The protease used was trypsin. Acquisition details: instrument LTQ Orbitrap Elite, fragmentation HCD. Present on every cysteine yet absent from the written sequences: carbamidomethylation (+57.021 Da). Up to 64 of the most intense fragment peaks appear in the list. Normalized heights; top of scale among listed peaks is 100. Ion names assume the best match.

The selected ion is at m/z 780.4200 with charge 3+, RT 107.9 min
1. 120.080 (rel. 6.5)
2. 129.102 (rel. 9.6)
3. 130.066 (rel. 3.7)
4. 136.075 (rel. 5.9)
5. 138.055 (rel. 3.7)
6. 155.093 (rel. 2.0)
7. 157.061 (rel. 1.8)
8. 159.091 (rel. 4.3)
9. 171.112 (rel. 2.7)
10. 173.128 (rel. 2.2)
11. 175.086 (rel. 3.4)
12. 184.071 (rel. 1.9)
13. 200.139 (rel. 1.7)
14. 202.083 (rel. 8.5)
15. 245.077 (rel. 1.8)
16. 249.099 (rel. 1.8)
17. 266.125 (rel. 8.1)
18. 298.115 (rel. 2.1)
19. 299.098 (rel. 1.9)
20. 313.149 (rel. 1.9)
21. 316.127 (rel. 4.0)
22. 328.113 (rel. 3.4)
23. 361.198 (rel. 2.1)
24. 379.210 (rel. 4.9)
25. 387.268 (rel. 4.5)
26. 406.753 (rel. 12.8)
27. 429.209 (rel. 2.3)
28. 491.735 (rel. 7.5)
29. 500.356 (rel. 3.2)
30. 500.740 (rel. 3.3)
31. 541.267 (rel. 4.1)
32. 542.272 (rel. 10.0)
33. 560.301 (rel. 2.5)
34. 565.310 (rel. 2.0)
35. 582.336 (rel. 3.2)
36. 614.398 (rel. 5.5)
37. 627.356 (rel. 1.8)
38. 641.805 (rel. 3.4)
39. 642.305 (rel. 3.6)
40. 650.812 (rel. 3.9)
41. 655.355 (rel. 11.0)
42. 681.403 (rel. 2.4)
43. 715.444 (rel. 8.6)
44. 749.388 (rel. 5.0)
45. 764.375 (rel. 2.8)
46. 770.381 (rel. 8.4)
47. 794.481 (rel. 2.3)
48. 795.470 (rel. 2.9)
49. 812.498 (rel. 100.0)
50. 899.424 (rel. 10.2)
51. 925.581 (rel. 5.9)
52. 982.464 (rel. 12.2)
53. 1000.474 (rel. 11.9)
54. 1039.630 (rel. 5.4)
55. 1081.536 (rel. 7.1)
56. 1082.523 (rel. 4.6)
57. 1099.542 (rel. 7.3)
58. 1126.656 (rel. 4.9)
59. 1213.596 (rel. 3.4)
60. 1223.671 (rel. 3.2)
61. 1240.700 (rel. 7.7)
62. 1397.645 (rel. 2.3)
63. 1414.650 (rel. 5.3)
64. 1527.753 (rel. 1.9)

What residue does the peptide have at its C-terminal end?
Leucine or isoleucine, symbol L/I.

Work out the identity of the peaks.
y3 +RVL = 387.268 | y4 +L = 500.356 | y5 +N = 614.398 | y6 +T = 715.444 | y7 +P = 812.498 | y7^2 = 406.753 | y8 +I = 925.581 | y9 +N = 1039.630 | y10 +S = 1126.656 | y11 +N = 1240.700 | b2 +HQ = 266.125 | b3 +L = 379.210 | b4 +Y = 542.272 | b5 +I = 655.355 | b6 +D = 770.381 | b7 +E = 899.424 | b8 +T = 1000.474 | b8^2 = 500.740 | b9 +V = 1099.542 | b11^2 +NS = 650.812 | b12 +N = 1414.650 | b13 +I = 1527.753 | b13^2 = 764.375 | y7-H2O = 794.481 | y7-NH3 = 795.470 | y11-NH3 = 1223.671 | b2-NH3 = 249.099 | b3-H2O = 361.198 | b8-H2O = 982.464 | b8-H2O^2 = 491.735 | b9-H2O = 1081.536 | b9-NH3 = 1082.523 | b9-H2O^2 = 541.267 | b11-H2O^2 = 641.805 | internal NS-H2O = 184.071 | internal NS = 202.083 | internal DE = 245.077 | internal NSN-H2O = 298.115 | internal PTN = 313.149 | internal NSN = 316.127 | internal NSNI = 429.209 | internal PTNLR = 582.336 | internal PTNLRV = 681.403 | immonium Y = 136.075 | b11-H2O^2 13C = 642.305

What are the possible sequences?
1. HQLYIDETVNSNIPTNLRVL - 99%

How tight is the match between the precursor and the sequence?
That is an error of +4.3 ppm, since the calculated m/z is 780.4166.

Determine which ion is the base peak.
The annotation at m/z 812.498 is y7, which stands for the last 7 residues (PTNLRVL), charge 1+.

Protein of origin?
Fibrinogen beta chain (FGB, P02675), residues 179 to 198.